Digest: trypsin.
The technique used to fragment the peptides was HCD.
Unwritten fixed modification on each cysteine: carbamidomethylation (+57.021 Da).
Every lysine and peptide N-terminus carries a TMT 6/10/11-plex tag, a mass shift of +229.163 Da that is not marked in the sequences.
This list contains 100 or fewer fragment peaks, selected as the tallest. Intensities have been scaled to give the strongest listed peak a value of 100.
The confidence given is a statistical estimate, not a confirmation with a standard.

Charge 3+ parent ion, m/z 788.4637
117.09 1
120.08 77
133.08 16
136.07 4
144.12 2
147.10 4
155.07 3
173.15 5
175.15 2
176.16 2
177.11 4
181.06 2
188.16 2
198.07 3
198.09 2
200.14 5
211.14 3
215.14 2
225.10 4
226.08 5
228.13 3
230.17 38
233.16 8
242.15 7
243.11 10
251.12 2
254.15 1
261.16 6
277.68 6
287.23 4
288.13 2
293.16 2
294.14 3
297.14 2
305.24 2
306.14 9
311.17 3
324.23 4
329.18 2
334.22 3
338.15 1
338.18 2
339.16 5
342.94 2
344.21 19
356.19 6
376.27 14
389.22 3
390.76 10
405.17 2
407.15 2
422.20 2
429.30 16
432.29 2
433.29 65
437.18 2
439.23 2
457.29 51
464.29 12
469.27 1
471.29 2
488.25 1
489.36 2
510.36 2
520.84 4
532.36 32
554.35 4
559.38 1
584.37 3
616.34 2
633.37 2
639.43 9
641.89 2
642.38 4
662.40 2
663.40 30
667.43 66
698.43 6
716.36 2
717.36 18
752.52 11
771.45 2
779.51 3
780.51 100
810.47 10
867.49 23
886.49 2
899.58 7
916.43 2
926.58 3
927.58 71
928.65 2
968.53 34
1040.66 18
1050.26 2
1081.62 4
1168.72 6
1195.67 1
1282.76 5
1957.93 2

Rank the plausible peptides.
#1 NIPLLFLQNITGFMVGK, firm

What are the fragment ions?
{"780.51": "b5", "120.08": "immonium F", "927.58": "b6", "667.43": "b4", "433.29": "y2", "457.29": "b2", "230.17": "cleaved tag", "968.53": "y7", "532.36": "y3", "663.40": "y4", "867.49": "y6", "344.21": "b1", "1040.66": "b7", "429.30": "a2", "376.27": "y1", "752.52": "a5", "810.47": "y5", "243.11": "int(QN)", "306.14": "int(TGF)", "639.43": "a4", "233.16": "int(LF-CO)", "242.15": "int(LQ)", "899.58": "a6", "261.16": "int(LF)", "1168.72": "b8", "356.19": "int(LQN)", "1282.76": "b9", "200.14": "int(NI-CO)", "1081.62": "y8", "554.35": "b3", "324.23": "int(IPL)", "228.13": "int(NI)", "311.17": "int(NIT-H2O)", "584.37": "int(PLLFL)", "211.14": "int(IP)", "389.22": "int(FLQ)", "437.18": "int(TGFM)", "471.29": "int(PLLF)", "329.18": "int(NIT)", "288.13": "int(TGF-H2O)", "215.14": "int(IT)", "469.27": "int(LQNI)", "1195.67": "y9"}

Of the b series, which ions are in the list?
b1, b2, b3, b4, b5, b6, b7, b8 and b9.

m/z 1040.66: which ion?
mz=1040.66; ion=b7; description=the first 7 residues (NIPLLFL), charge 1+